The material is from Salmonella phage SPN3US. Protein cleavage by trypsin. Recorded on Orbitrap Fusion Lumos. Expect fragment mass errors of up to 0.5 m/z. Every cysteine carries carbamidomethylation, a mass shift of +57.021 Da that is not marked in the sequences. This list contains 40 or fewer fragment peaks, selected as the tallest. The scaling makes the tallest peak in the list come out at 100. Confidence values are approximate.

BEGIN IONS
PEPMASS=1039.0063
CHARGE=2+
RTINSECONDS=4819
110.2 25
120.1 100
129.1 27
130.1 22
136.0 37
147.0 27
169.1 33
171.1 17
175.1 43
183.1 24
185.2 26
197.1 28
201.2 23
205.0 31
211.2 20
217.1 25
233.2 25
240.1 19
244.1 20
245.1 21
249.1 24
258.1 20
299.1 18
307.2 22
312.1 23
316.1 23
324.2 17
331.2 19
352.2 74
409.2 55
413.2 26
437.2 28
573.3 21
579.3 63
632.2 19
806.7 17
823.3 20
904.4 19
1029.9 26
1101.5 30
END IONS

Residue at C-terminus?
It is arginine (R).

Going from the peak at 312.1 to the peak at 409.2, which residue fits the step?
Peak-to-peak difference 97.1; matches proline (P), residue mass 97.1.

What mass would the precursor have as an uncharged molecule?
2075.998 Da, from (m/z − 1.00728) × 2.

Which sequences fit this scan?
FGFIPVTDVYDEDGIPHR (high, 99%)

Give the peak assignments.
y1 (175.1), y2 (312.1), y3 (409.2), y5 (579.3), y7 (823.3), y9 (1101.5), b2 (205.0), b3 (352.2), a3 (324.2), a4 (437.2), p-H2O^2 (1029.9), Imm-H (110.2), Imm-Y (136.0)

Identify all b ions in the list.
b2 and b3.

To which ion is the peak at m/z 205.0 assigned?
The ion at m/z 205.0 is b2, corresponding to the first 2 residues (FG), charge 1+.

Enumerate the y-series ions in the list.
y1, y2, y3, y5, y7 and y9.

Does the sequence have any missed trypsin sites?
Missed sites: 0.